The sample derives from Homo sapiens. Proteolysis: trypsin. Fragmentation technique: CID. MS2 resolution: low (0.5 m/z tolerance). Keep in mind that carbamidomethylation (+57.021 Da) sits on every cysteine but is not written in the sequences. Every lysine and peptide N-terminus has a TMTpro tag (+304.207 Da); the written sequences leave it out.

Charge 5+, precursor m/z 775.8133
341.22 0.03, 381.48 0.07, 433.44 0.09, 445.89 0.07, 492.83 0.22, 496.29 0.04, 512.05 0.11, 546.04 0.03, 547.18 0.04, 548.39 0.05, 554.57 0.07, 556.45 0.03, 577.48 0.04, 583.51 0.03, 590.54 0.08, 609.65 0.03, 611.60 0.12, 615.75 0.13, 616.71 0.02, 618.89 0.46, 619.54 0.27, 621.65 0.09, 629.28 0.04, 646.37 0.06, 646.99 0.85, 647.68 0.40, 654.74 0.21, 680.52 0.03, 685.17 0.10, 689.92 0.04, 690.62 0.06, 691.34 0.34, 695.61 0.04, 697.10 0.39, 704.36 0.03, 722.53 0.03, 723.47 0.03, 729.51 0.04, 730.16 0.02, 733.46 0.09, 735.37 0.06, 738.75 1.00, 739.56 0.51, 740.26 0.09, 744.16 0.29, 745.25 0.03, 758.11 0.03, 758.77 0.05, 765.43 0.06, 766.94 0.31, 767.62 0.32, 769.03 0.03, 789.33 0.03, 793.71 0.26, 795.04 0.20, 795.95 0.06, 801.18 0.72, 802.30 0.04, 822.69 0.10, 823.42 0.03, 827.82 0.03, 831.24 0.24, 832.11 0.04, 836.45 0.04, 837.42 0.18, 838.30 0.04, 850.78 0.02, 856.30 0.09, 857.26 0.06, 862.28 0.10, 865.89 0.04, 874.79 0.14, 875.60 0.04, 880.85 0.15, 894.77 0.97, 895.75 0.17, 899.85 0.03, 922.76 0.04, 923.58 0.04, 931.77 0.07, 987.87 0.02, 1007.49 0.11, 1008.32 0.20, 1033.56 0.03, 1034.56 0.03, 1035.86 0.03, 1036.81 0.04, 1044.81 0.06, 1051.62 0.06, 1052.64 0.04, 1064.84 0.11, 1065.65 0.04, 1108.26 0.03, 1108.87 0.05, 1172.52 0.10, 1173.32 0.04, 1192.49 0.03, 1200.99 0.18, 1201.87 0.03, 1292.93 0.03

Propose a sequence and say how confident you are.
QKPQMAPPVSDPENSQGPAAGSSDEPGKR
Estimated confidence: 0.99

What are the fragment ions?
618.89,y9^2+
738.75,y12^2+
766.94,y13^2+
831.24,y14^2+
874.79,y15^2+
621.65,y16^3+
697.10,y18^3+
611.60,b5^2+
646.99,b6^2+
744.16,b8^2+
793.71,b9^2+
894.77,b11^2+
1007.49,b13^2+
1064.84,b14^2+
1172.52,b16^2+
1200.99,b17^2+
433.44,b2^2+ or b1
837.42,b10^2+ or a2

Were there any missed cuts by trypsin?
1 found, after K28.